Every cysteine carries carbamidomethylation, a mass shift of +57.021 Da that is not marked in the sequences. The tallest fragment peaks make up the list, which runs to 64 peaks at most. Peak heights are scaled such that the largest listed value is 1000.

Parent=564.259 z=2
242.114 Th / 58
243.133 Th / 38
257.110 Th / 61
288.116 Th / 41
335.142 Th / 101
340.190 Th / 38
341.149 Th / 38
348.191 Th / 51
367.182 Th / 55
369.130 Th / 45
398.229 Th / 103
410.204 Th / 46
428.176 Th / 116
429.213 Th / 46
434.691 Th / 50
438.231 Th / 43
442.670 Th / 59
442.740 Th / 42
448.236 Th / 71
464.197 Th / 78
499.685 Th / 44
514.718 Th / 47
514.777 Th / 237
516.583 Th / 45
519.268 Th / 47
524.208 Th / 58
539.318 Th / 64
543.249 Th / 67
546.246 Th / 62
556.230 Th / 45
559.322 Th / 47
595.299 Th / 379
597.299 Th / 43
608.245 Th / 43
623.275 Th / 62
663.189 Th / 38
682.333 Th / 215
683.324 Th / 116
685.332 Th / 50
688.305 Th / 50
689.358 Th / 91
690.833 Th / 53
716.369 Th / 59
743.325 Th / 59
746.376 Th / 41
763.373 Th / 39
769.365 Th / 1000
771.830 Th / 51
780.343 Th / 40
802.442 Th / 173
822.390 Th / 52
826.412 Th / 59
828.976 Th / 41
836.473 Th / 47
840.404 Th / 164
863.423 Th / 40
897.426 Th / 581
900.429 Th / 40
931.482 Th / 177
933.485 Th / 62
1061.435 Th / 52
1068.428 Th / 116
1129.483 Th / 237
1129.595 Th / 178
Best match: ETGASSFLCR
ID confidence: secure
PTMs: only the fixed ones
Backbone bonds with an ion: 6 of 9
Matched peaks: 769.365 = y(6), 897.426 = y(8), 595.299 = y(4), 682.333 = y(5), 840.404 = y(7), 428.176 = b(5)-H2O, 448.236 = y(3), 822.390 = y(7)-H2O, 348.191 = int. SFL, 288.116 = b(3), 341.149 = b(4)-H2O

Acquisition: The sample originates from Mus musculus. Experimental condition: material: sperm from caudal epididymis; time: 8 weeks old; multiplexed genotypes: Tmem232 knockout and wild type. The digest was prepared with trypsin. Spectrometer: timsTOF Pro. Fragment m/z values are singly charged equivalents where a charge could be assigned, and as recorded otherwise.